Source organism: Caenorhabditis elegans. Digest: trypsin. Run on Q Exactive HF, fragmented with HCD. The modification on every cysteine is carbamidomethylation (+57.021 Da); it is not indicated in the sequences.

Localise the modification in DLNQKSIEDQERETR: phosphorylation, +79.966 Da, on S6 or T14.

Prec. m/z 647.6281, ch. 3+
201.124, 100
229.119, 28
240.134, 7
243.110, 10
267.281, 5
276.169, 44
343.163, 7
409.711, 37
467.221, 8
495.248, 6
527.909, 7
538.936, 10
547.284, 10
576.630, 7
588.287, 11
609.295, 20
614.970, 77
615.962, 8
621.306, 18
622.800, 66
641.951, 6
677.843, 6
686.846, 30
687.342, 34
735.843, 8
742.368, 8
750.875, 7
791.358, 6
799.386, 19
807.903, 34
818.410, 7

S6 is the site: DLNQKS[Phospho]IEDQERETR. It is S6, and not T14, that fits y2 at 276.169, y6++ at 409.711 and y9++ at 588.287.

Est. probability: 99%
Interpreted peaks: y2 = 276.169; y6 = 818.410; y6++ = 409.711; y7++ = 467.221; y9++ = 588.287; y11++ = 735.843; b2 = 229.119; b3 = 343.163; y10-H3PO4++ = 622.800; y11-H3PO4++ = 686.846; y12-H3PO4++ = 750.875; y12-NH3++ = 791.358; y13-H3PO4++ = 807.903; a2 = 201.124; precursor-H3PO4+++ = 614.970; precursor-NH3+++ = 641.951; NQ internal = 243.110; y11-H3PO4++ isotope = 687.342